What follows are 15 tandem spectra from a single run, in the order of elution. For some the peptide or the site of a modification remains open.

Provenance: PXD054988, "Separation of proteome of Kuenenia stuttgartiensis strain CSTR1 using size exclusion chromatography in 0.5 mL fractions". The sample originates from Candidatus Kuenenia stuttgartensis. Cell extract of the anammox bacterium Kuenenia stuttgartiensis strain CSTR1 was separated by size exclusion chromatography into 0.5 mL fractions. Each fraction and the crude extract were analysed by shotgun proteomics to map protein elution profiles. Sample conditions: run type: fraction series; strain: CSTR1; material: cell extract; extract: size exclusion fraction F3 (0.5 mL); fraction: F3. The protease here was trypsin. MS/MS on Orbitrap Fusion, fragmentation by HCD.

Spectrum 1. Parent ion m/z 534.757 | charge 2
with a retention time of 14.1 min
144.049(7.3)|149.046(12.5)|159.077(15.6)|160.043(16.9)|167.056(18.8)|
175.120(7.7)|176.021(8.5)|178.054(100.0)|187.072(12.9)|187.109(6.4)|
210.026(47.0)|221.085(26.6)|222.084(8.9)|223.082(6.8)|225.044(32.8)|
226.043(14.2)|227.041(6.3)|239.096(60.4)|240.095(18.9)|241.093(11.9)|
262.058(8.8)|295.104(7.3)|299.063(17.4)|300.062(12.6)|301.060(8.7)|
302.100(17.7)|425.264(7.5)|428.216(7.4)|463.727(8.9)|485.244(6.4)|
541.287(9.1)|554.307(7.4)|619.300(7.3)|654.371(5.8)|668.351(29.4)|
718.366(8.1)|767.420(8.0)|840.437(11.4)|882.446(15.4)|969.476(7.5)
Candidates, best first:
* DADVNEHLR: 0.99
Calculated mass: 1067.4996 Da | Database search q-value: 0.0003 | Observed mass: 1067.499 Da
Interpreted peaks: 159.077 a2, 175.120 y1, 187.072 b2, 302.100 b3, 425.264 y3, 554.307 y4, 668.351 y5, 767.420 y6, 882.446 y7

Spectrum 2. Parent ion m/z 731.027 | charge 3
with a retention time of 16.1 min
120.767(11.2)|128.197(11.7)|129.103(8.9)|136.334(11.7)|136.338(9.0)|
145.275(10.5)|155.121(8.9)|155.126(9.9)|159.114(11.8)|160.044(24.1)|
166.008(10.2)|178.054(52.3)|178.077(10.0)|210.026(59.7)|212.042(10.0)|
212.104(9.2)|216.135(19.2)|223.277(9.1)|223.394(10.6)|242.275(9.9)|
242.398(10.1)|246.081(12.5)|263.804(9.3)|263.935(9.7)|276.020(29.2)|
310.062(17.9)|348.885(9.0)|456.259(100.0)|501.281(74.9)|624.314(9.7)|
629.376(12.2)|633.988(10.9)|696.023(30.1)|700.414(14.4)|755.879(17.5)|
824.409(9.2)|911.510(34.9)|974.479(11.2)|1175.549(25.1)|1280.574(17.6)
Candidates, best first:
* [Carbamidomethyl]-SVTQAHPAMANDPNAKPTGAR: 0.35
Observed mass: 2190.059 Da
Interpreted peaks: 216.135 a2, 456.259 y9 2+, 501.281 y5, 629.376 y6, 700.414 y7, 755.879 y15 2+, 824.409 y16 2+, 911.510 y9, 974.479 y19 2+, 1280.574 b12

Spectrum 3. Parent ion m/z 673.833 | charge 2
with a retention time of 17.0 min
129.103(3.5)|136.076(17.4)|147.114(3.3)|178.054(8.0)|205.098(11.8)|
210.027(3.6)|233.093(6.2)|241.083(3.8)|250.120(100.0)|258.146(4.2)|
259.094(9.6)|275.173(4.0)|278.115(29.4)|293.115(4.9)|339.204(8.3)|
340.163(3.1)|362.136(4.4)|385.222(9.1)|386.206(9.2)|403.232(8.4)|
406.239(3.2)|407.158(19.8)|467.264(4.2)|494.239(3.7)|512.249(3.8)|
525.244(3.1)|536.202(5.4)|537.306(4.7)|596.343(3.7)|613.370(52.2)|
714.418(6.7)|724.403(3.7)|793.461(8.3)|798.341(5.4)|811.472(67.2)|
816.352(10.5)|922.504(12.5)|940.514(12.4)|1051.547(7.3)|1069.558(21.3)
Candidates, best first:
* [Carbamidomethyl]-GYEEPTPIQQK: 0.70
Observed mass: 1345.651 Da
Interpreted peaks: 129.103 y1-H2O, 136.076 imm(Y), 147.114 y1, 241.083 internal EE-H2O, 250.120 a2, 258.146 y2-NH3, 259.094 internal EE, 275.173 y2, 278.115 b2, 293.115 internal YE, 339.204 internal PIQ, 385.222 y3-H2O, 386.206 y3-NH3, 403.232 y3, 406.239 y7 2+, 407.158 b3, 467.264 internal PIQQ, 536.202 b4, 537.306 internal PTPIQ, 596.343 y5-NH3, 613.370 y5, 714.418 y6, 793.461 y7-H2O, 811.472 y7, 922.504 y8-H2O, 940.514 y8, 1051.547 y9-H2O, 1069.558 y9

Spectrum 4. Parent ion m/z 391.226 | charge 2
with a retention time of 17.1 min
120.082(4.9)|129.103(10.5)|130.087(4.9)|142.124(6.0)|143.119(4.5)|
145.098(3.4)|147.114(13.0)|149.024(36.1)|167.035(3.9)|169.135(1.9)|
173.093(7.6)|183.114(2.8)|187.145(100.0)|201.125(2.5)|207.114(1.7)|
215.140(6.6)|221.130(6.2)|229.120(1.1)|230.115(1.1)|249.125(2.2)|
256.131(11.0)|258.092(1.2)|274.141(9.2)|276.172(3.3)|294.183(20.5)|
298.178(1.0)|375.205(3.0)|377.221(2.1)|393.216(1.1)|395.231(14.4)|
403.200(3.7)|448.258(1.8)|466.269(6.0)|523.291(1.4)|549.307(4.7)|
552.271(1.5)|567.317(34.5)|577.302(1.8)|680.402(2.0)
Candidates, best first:
* TITATFK: 0.99
Calculated mass: 780.4382 Da | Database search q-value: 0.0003 | Source protein: S-layer protein (KsCSTR_09970, A0A6G7GLF5) | Observed mass: 780.437 Da
Interpreted peaks: 120.082 imm(F), 129.103 y1-H2O, 130.087 y1-NH3, 145.098 internal TA-CO, 147.114 y1, 173.093 internal TA, 187.145 a2, 215.140 b2, 221.130 internal TF-CO, 249.125 internal TF, 256.131 internal TAT-H2O, 274.141 internal TAT, 276.172 y2-H2O, 294.183 y2, 298.178 b3-H2O, 377.221 y3-H2O, 395.231 y3, 448.258 y4-H2O, 466.269 y4, 549.307 y5-H2O, 567.317 y5, 680.402 y6

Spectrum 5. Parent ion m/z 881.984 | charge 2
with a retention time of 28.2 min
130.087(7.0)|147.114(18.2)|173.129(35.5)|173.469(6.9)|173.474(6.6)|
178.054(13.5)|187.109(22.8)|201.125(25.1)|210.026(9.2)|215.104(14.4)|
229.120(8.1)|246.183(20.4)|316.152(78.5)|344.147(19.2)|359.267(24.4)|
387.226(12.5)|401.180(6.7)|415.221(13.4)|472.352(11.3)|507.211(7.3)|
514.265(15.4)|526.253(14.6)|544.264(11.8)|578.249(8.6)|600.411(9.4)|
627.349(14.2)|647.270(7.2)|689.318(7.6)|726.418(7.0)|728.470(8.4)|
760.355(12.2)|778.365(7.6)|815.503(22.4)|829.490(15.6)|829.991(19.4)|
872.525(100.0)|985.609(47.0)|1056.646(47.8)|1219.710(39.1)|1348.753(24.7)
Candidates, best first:
* SIDVEYALGSQQIIVK: 0.99
Calculated mass: 1761.9513 Da | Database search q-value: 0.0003 | Source protein: Large ribosomal subunit protein uL6 (rplF, Q1Q161) | Observed mass: 1761.953 Da
Interpreted peaks: 130.087 y1-NH3, 147.114 y1, 173.129 a2, 187.109 internal DV-CO, 201.125 b2, 215.104 internal DV, 229.120 internal ID, 246.183 y2, 316.152 b3, 344.147 internal DVE, 359.267 y3, 387.226 a4, 401.180 internal GSQQ, 415.221 b4, 472.352 y4, 507.211 internal DVEY, 526.253 b5-H2O, 544.264 b5, 600.411 y5, 689.318 b6-H2O, 728.470 y6, 760.355 b7-H2O, 778.365 b7, 815.503 y7, 872.525 y8, 985.609 y9, 1056.646 y10, 1219.710 y11, 1348.753 y12

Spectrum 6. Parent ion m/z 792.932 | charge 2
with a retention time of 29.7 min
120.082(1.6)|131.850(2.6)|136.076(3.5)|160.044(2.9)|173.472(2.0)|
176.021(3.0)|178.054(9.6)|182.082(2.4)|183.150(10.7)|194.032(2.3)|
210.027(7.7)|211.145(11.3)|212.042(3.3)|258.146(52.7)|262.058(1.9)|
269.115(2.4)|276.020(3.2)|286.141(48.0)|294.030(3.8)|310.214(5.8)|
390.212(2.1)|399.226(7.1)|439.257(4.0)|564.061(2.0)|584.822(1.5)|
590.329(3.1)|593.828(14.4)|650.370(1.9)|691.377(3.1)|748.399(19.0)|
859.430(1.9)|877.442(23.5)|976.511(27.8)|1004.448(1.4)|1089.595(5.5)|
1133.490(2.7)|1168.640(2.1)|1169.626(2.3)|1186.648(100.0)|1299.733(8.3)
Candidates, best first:
* [Carbamidomethyl]-DLLPIVEGTTVNTR: 0.65
Observed mass: 1583.849 Da
Interpreted peaks: 183.150 internal LP-CO, 211.145 internal LP, 258.146 a2, 286.141 b2, 310.214 internal PIV, 390.212 y3, 399.226 b3, 439.257 internal PIVE, 584.822 y11-H2O 2+, 590.329 y5, 593.828 y11 2+, 650.370 y12 2+, 691.377 y6, 748.399 y7, 859.430 y8-H2O, 877.442 y8, 976.511 y9, 1089.595 y10, 1168.640 y11-H2O, 1169.626 y11-NH3, 1186.648 y11, 1299.733 y12

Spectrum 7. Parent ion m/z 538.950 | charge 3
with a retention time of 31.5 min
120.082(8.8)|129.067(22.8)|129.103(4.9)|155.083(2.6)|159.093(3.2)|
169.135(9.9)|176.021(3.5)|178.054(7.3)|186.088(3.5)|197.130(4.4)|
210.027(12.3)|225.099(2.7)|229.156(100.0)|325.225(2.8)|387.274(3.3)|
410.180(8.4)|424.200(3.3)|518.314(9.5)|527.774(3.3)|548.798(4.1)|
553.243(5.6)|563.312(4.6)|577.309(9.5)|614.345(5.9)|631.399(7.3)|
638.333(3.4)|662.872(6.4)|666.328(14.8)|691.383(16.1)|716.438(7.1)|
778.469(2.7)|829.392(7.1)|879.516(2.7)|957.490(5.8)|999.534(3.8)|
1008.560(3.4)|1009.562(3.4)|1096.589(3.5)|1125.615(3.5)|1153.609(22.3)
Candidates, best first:
* SHGQPVETFLMVIR picked at isotope +1: 0.80
* SHGQ[Deamidated]PVETFLMVIR: 0.10
Observed mass: 1613.828 Da (M+1 peak)
Interpreted peaks for the first candidate: 120.082 imm(F), 225.099 b2, 387.274 y3, 410.180 b4, 518.314 y4, 631.399 y5, 778.469 y6, 879.516 y7, 1008.560 y8, 1009.562 y8 iso1

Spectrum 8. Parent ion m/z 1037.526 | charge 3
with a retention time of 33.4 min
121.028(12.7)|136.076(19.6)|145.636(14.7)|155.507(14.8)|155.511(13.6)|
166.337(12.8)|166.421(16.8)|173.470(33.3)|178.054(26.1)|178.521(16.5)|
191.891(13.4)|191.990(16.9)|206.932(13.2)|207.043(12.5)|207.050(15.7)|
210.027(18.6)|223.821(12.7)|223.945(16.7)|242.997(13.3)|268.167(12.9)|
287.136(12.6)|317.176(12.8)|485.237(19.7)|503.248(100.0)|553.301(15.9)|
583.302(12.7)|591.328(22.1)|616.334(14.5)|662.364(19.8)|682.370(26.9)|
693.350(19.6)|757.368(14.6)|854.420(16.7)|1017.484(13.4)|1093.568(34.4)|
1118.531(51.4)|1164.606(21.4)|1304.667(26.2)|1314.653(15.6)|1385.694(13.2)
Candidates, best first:
* HAGAVFVGDYTPVALGDYIAGPSHVLPTGGTA: 0.90
Calculated mass: 3109.5509 Da | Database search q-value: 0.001 | Source protein: Histidinol dehydrogenase (hisD, A0A6G7GP84) | Observed mass: 3109.556 Da
Interpreted peaks: 136.076 imm(Y), 268.167 internal PVA, 287.136 y4-H2O, 485.237 y6-H2O, 503.248 y6, 553.301 internal PVALGD, 583.302 b6, 616.334 y7, 682.370 b7, 693.350 b14 2+, 854.420 b9, 1017.484 b10, 1093.568 y12, 1118.531 b11, 1164.606 y13, 1304.667 b26 2+, 1314.653 b13, 1385.694 b14

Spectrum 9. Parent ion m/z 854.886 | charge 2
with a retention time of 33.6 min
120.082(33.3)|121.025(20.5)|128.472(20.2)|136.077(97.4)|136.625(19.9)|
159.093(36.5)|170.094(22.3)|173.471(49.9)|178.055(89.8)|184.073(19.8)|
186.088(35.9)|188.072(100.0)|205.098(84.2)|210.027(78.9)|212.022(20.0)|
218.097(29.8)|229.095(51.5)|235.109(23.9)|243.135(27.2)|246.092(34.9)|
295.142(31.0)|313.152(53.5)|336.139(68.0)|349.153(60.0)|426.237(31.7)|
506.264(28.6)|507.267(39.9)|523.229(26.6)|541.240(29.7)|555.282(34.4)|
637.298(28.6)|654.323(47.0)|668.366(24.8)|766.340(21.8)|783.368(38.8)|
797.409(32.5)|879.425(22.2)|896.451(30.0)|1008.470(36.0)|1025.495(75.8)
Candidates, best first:
* NNPSQIELEYANMW: 0.99
Calculated mass: 1707.7563 Da | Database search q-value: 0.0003 | Source protein: Putative hydroxylamine oxidoreductase hao (hao, Q1Q5N7) | Observed mass: 1707.757 Da
Interpreted peaks: 136.077 imm(Y), 159.093 imm(W), 186.088 internal AN, 205.098 y1, 218.097 internal NM-CO, 229.095 b2, 235.109 internal YA, 243.135 internal IE, 246.092 internal NM, 295.142 internal PSQ-H2O, 313.152 internal PSQ, 336.139 y2, 349.153 internal YAN, 426.237 internal PSQI, 523.229 b5-H2O, 541.240 b5, 555.282 internal PSQIE, 637.298 b6-NH3, 654.323 b6, 668.366 internal PSQIEL, 766.340 b7-NH3, 783.368 b7, 879.425 b8-NH3, 896.451 b8, 1008.470 b9-NH3, 1025.495 b9

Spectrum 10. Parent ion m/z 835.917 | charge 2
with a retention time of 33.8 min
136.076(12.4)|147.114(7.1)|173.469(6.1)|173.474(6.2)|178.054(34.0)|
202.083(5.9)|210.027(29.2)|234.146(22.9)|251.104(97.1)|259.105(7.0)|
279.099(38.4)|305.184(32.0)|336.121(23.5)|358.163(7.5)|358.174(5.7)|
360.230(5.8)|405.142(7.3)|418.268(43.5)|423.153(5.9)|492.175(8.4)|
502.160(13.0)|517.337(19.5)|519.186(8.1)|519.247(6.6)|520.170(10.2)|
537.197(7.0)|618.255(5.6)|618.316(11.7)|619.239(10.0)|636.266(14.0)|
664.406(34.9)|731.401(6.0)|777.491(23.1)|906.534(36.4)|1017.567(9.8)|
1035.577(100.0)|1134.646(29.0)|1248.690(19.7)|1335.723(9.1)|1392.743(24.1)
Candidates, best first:
* DYGSNVEEIFVLASK: 0.99
Calculated mass: 1669.8199 Da | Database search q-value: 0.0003 | Source protein: Glutamate synthase (NADPH) large chain (KsCSTR_24380, Q1Q3W5) | Observed mass: 1669.819 Da
Interpreted peaks: 136.076 imm(Y), 147.114 y1, 202.083 internal SN, 234.146 y2, 251.104 a2, 259.105 internal GSN, 279.099 b2, 305.184 y3, 336.121 b3, 358.163 internal VEE, 358.174 internal GSNV, 360.230 internal IFV, 405.142 b4-H2O, 418.268 y4, 423.153 b4, 517.337 y5, 519.186 b5-H2O, 519.247 internal EEIF, 520.170 b5-NH3, 537.197 b5, 618.255 b6-H2O, 619.239 b6-NH3, 636.266 b6, 664.406 y6, 777.491 y7, 906.534 y8, 1017.567 y9-H2O, 1035.577 y9, 1134.646 y10, 1248.690 y11, 1335.723 y12, 1392.743 y13

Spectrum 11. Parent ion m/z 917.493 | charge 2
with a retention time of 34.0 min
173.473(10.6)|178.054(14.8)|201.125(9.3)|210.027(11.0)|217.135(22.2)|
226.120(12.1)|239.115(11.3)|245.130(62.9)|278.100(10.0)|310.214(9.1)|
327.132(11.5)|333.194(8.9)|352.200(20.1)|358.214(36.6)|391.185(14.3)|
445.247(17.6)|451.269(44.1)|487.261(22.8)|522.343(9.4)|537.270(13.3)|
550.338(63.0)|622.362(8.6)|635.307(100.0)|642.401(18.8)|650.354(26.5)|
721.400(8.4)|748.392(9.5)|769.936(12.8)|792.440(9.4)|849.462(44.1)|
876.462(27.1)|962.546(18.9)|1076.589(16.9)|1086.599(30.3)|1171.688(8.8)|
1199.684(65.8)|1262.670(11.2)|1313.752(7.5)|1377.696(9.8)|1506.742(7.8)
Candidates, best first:
* THLVVPNDPIIPFISGD: 0.99
Calculated mass: 1832.9672 Da | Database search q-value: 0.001 | Source protein: Isocitrate dehydrogenase [NADP] (icdA, Q1Q2X7) | Observed mass: 1832.971 Da
Interpreted peaks: 201.125 internal IS, 217.135 internal PF-CO, 239.115 b2, 245.130 internal PF, 278.100 y3, 327.132 internal PND, 352.200 b3, 358.214 internal IPF, 391.185 y4, 445.247 internal PFIS, 451.269 b4, 487.261 b9 2+, 522.343 a5, 537.270 internal PNDPI, 550.338 b5, 635.307 y6, 650.354 internal PNDPII, 748.392 y7, 876.462 b8, 1086.599 b10, 1171.688 a11, 1199.684 b11

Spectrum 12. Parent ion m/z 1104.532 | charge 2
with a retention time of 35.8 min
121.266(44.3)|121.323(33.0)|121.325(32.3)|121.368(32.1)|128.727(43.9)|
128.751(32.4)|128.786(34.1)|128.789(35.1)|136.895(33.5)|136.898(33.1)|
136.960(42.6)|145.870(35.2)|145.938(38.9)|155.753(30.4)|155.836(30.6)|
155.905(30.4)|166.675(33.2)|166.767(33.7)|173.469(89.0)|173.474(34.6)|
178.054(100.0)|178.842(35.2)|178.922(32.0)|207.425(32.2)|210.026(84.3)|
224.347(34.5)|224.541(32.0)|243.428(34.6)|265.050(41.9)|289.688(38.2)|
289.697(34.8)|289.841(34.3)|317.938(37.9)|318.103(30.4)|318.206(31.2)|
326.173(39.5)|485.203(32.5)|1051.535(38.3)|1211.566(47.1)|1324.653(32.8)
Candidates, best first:
* YPLDFTFIC[Carbamidomethyl]PTEITEFSK: 0.60
Observed mass: 2207.049 Da
Interpreted peaks: 1051.535 y9, 1211.566 y10, 1324.653 y11

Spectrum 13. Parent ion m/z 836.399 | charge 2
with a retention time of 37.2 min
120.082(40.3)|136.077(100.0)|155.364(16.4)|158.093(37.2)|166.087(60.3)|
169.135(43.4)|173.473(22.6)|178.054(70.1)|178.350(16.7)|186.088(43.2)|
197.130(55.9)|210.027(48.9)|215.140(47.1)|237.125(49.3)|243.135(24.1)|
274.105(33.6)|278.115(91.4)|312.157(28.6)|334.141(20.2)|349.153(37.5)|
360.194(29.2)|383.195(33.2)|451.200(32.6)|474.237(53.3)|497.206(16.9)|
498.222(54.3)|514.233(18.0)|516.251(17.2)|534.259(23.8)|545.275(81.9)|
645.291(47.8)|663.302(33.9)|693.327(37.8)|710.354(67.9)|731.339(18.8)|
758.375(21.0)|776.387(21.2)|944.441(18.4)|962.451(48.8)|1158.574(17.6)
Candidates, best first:
* ELSADFLGEPVYNAF: 0.99
Calculated mass: 1670.7828 Da | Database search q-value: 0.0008 | Source protein: Putative hydroxylamine oxidoreductase hao (hao_2, A0A2C9CG41) | Observed mass: 1670.783 Da
Interpreted peaks: 120.082 imm(F), 136.077 imm(Y), 158.093 internal NA-CO, 166.087 y1, 169.135 internal PV-CO, 186.088 internal NA, 197.130 internal PV, 215.140 a2, 237.125 y2, 243.135 b2, 274.105 internal SAD, 278.115 internal YN, 312.157 b3-H2O, 334.141 y3-NH3, 349.153 internal YNA, 360.194 internal PVY, 383.195 b4-H2O, 474.237 internal PVYN, 497.206 y4-NH3, 498.222 b5-H2O, 514.233 y4, 545.275 internal PVYNA, 645.291 b6-H2O, 663.302 b6, 693.327 y6-NH3, 710.354 y6, 758.375 b7-H2O, 776.387 b7, 944.441 b9-H2O, 962.451 b9, 1158.574 b11

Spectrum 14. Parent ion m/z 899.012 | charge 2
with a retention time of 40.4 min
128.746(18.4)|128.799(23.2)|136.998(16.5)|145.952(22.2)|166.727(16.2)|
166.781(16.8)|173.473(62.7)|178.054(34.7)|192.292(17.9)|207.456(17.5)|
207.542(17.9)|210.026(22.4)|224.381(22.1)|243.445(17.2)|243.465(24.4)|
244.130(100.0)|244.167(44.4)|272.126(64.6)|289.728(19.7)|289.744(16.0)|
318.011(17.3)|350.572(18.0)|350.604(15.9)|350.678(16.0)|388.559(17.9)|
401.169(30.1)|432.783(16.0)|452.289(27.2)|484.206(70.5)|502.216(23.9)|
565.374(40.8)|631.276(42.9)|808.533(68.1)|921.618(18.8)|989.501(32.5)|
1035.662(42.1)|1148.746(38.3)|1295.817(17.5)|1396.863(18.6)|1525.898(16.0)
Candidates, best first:
* [Carbamidomethyl]-DVETFLNLPLLGAIPK: 0.65
* D[Carbamidomethyl]VETFLNLPLLGAIPK: 0.05
Observed mass: 1796.009 Da
Interpreted peaks for the first candidate: 244.130 a2, 244.167 y2, 272.126 b2, 401.169 b3, 452.289 internal PLLGA, 484.206 b4-H2O, 502.216 b4, 565.374 internal PLLGAI, 631.276 b5-H2O, 808.533 y8, 921.618 y9, 989.501 b8, 1035.662 y10, 1148.746 y11, 1295.817 y12, 1396.863 y13, 1525.898 y14

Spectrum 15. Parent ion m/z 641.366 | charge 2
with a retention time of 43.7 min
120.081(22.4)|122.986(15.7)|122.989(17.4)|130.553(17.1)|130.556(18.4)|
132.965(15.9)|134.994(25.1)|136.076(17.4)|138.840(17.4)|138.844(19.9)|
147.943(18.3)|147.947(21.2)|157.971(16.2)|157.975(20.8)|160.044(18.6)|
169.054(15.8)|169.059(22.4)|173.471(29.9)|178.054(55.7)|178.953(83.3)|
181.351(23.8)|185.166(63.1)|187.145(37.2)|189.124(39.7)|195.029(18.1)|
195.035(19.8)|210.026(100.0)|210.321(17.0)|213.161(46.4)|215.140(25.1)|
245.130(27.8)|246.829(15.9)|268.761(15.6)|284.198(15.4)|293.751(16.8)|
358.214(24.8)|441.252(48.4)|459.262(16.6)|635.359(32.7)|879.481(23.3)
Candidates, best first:
* IVAFGFPFLTLG: 0.80
Observed mass: 1280.717 Da
Interpreted peaks: 120.081 imm(F), 185.166 a2, 189.124 y2, 213.161 b2, 284.198 b3, 358.214 internal PFL, 459.262 internal PFLT, 635.359 b6, 879.481 b8